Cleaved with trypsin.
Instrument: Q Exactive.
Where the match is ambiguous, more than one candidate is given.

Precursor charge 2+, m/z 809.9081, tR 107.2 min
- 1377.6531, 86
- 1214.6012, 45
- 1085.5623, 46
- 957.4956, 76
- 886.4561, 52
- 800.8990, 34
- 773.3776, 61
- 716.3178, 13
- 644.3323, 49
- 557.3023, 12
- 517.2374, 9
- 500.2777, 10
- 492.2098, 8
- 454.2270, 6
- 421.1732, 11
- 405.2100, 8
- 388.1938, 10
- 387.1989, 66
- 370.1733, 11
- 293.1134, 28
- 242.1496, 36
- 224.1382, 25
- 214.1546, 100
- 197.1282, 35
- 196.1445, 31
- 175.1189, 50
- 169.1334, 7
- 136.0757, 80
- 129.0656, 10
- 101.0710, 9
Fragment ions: a1 101.0710, imm. Y 136.0757, y1 175.1189, a2 214.1546, b2-H2O 224.1382, b2 242.1496, int(YE) 293.1134, y3-NH3 370.1733, y3 387.1989, b3-NH3 388.1938, b3 405.2100, int(YEQ) 421.1732, int(YEQA) 492.2098, y4 500.2777, b4-NH3 517.2374, y5 557.3023, y6 644.3323, b6-NH3 716.3178, y7 773.3776, p-H2O++ 800.8990, y8 886.4561, y9 957.4956, y10 1085.5623, y11 1214.6012, y12 1377.6531
Plausible peptides: {"QIYEQAIESGLPDR": 0.99}
Calculated mass: 1617.7999 Da; Share of listed intensity explained: 91%